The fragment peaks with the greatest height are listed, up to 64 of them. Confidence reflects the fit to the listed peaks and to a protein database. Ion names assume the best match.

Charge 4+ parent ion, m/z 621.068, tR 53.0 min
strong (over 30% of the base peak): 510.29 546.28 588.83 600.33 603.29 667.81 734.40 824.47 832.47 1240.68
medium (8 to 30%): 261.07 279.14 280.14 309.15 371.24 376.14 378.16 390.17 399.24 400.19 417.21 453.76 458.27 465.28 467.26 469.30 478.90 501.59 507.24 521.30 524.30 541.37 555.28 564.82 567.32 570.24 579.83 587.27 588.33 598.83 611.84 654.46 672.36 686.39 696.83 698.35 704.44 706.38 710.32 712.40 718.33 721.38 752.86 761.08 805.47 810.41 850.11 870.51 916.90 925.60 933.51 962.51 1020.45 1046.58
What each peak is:
933.51	y8
467.26	y8^2
1046.58	y9 +L
603.29	b10^2
667.81	b11^2 +E
718.33	b12^2 +T
810.41	b14^2 +LA
What it could be:
#1 RPIPHPDYNDETLANDIM[Oxidation]LLK [strong, 90%]
Formula: C109H173N29O35S
Monoisotopic mass: 2480.2370 Da
Intensity explained: 11%
Measured neutral mass: 2480.243 Da

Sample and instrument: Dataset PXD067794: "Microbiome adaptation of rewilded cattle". Sampled organism(s): Bos taurus. The study examines the gut microbiome of a herd of rewilded cattle foraging on forest plants, grasses and seaweeds, using metagenomics, metaproteomics and plant DNA sequencing. Faecal samples from one collection period were analysed by metaproteomics to see which forages are digested and how microbial functions look. Recorded for this sample: material: feces; setting: rewilded free-ranging herd, forest and coastal foraging; extract: microbial cell protein, in-gel tryptic digest. Digested with trypsin. The peptides were measured on timsTOF Pro.